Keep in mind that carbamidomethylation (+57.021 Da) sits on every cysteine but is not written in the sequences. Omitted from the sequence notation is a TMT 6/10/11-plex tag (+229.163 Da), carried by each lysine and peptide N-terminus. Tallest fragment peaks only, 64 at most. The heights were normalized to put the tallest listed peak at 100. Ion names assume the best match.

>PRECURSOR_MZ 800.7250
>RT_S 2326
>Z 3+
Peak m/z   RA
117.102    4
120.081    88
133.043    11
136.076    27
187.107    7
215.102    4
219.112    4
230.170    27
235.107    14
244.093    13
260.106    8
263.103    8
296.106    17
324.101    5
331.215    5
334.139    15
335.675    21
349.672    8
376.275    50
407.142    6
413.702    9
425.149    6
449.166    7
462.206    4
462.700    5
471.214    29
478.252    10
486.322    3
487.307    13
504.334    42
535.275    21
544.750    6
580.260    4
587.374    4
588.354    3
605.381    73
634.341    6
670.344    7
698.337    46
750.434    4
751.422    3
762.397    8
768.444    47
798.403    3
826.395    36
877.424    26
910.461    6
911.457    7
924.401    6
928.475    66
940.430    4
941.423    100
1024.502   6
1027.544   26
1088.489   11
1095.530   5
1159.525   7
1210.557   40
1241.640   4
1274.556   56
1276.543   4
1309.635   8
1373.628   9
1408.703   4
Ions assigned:
- 376.28: y1 +K
- 504.33: y2 +Q
- 605.38: y3 +T
- 768.44: y4 +Y
- 928.48: y5 +C
- 1027.54: y6 +V
- 1241.64: y8 +DV
- 331.22: b1 +T
- 478.25: b2 +M[Oxidation]
- 535.28: b3 +G
- 698.34: b4 +Y
- 826.40: b5 +Q
- 941.42: b6 +D
- 1088.49: b7 +F
- 1159.53: b8 +A
- 1274.56: b9 +D
- 1373.63: b10 +V
- 486.32: y2-H2O
- 487.31: y2-NH3
- 587.37: y3-H2O
- 588.35: y3-NH3
- 750.43: y4-H2O
- 751.42: y4-NH3
- 910.46: y5-H2O
- 911.46: y5-NH3
- 634.34: b4-CH4SO
- 762.40: b5-CH4SO
- 877.42: b6-CH4SO
- 924.40: b6-NH3
- 1095.53: b8-CH4SO
- 1210.56: b9-CH4SO
- 670.34: a4
- 798.40: a5
- 187.11: internal DV-CO
- 215.10: internal DV
- 219.11: internal FA
- 235.11: internal DF-CO
- 244.09: internal QD
- 260.11: internal VC
- 263.10: internal DF
- 296.11: internal CY-CO
- 324.10: internal CY
- 334.14: internal DFA
- 425.15: internal CYT
- 449.17: internal DFAD
- 120.08: F immonium
- 133.04: C(cam) immonium
- 136.08: Y immonium
- 230.17: intact tag
Interpretation: TM[Oxidation]GYQDFADVVCYTQK
P(correct): 99%
PTMs: oxidation on M2; Precursor error: -0.5 ppm; Share of listed intensity explained: 89%; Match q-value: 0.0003; Order not fixed by the main ion series: none

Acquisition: In terms of species, the sample is from Homo sapiens. Recorded for this sample: material: vitreous humor. The protease used was trypsin. Instrument: Orbitrap Exploris 480, HCD.